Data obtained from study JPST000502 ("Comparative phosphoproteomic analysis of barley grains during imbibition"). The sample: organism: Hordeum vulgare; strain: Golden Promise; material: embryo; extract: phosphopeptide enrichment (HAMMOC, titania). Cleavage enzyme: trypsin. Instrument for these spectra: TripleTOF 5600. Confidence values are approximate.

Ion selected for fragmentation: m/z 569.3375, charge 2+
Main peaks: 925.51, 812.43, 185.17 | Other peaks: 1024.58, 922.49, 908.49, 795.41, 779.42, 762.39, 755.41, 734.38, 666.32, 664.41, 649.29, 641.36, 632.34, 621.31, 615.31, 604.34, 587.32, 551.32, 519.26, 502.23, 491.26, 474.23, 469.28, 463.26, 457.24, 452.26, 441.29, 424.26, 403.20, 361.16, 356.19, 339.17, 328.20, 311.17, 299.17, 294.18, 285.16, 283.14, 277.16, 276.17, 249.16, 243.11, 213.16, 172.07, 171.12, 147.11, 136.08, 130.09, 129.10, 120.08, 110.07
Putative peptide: LVLGNALYFK
Conf.: 99%
Modifications: none | Monoisotopic mass: 1136.6594 Da | Precursor mass error: +0.9 ppm | Cleavages seen: 8 of 9 | Precursor neutral mass: 1136.660 Da | Order not fixed by the main ion series: A6-L7
Fragment matches: [(147.11, "y1"), (294.18, "y2"), (457.24, "y3"), (641.36, "y5"), (755.41, "y6"), (812.43, "y7"), (925.51, "y8"), (463.26, "y8^2+"), (1024.58, "y9"), (213.16, "b2"), (129.10, "y1-18"), (130.09, "y1-17"), (276.17, "y2-18"), (795.41, "y7-17"), (908.49, "y8-17"), (551.32, "b6-17"), (664.41, "b7-17"), (185.17, "a2"), (172.07, "GN internal"), (243.11, "GNA internal"), (285.16, "LGN internal"), (299.17, "NAL internal"), (356.19, "LGNA internal"), (120.08, "F immonium"), (136.08, "Y immonium")]